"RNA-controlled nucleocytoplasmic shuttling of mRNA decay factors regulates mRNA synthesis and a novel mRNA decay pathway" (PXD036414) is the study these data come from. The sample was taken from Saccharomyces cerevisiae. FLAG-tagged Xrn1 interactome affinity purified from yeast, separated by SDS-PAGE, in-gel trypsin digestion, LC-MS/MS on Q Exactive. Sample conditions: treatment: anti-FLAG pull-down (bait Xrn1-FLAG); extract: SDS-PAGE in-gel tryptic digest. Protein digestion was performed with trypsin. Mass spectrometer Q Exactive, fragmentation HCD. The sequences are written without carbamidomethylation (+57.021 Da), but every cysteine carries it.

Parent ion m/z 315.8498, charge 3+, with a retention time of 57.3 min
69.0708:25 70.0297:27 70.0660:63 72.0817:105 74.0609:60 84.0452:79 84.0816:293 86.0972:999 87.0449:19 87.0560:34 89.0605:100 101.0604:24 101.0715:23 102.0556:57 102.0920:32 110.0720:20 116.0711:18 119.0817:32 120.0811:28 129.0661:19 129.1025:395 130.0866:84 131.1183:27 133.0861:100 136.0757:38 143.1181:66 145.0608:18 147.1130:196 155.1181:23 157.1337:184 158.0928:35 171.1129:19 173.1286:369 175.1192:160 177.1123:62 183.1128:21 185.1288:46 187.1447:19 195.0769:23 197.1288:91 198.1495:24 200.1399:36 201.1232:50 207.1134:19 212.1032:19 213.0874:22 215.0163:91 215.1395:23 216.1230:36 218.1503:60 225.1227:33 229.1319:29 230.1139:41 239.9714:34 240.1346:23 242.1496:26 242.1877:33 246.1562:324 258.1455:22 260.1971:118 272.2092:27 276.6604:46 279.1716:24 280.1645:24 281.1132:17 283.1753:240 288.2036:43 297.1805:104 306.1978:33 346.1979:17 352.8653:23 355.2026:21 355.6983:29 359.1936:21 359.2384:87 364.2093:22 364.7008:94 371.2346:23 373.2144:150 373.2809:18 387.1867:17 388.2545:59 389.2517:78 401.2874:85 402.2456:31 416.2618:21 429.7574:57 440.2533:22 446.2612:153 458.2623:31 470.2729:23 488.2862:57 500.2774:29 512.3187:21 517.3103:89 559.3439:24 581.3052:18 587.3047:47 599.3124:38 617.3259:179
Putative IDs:
* SLKEEIAR | 0.99
Mods: none
Formula: C40H72N12O14
Cleavages seen: 7 of 7
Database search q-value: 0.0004
Protein match: Myosin-2 (MYO2, P19524)
Species: Saccharomyces cerevisiae
Measured neutral mass: 944.528 Da
Annotation: 84.05 (E-H2O immonium); 84.08 (K-NH3 immonium); 86.10 (L/I immonium); 102.06 (E immonium); 158.09 (y1-NH3); 173.13 (a2); 175.12 (y1); 183.11 (b2-H2O); 201.12 (b2); 229.13 (y2-NH3); 246.16 (y2); 359.24 (y3); 364.21 (y6-H2O^2); 364.70 (y6-NH3^2); 373.21 (y6^2); 387.19 (internal-KEE); 429.76 (y7^2); 440.25 (b4-H2O); 458.26 (b4); 470.27 (y4-H2O); 488.29 (y4); 587.30 (b5); 599.31 (y5-H2O); 617.33 (y5)